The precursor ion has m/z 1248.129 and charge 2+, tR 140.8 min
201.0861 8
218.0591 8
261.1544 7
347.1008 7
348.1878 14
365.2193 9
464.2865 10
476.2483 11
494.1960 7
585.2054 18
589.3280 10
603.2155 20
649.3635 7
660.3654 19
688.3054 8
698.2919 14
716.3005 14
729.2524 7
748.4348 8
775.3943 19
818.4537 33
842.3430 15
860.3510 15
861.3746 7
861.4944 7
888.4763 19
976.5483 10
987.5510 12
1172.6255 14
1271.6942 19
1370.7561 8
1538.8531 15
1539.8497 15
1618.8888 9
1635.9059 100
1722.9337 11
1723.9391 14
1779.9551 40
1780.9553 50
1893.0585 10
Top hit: GC(+57.02)GEAGAIGSPPAVVNAVIDALQSGGK
Match probability: 0.98
Not ruled out: n/a
Mods: carbamidomethylation on C2
Formula: C105H175N31O37S
Species: Ruegeria pomeroyi
Measured neutral mass: 2494.243 Da
Fragment matches: 1635.9059 y_17 | 1780.9553 y_19 iso1 | 1779.9551 y_19 | 818.4537 y_17^2 | 603.2155 b_7 | 1271.6942 y_13 | 775.3943 y_8 | 888.4763 y_9 | 660.3654 y_7 | 585.2054 b_7-H2O | 1539.8497 y_16 iso1 | 860.3510 b_10 | 842.3430 b_10-H2O | 1538.8531 y_16 | 716.3005 b_8 | 1723.9391 y_18 iso1 | 348.1878 y_4 | 1172.6255 y_12 | 698.2919 b_8-H2O | 987.5510 y_10 | 1722.9337 y_18 | 476.2483 y_5 | 1893.0585 y_20 | 589.3280 y_6 | 464.2865 internal PPAVV | 365.2193 internal PPAV | 1618.8888 y_17-NH3 | 688.3054 a_8 | 1370.7561 y_14 | 218.0591 b_2 | 201.0861 internal EA | 347.1008 internal C(+57.02)GE | 261.1544 y_3

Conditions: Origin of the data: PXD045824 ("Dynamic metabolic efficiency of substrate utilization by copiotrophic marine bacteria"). Organisms in this study: Alteromonas macleodii and Ruegeria pomeroyi DSS-3. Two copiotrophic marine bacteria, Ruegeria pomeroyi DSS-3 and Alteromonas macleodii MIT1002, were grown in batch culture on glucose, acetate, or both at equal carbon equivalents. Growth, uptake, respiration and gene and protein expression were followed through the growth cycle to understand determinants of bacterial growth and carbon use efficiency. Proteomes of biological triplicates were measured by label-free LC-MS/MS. Experimental condition: strain: DSS-3; material: cells; medium: glucose + acetate. Digested with trypsin. Analysis was carried out on Orbitrap Fusion.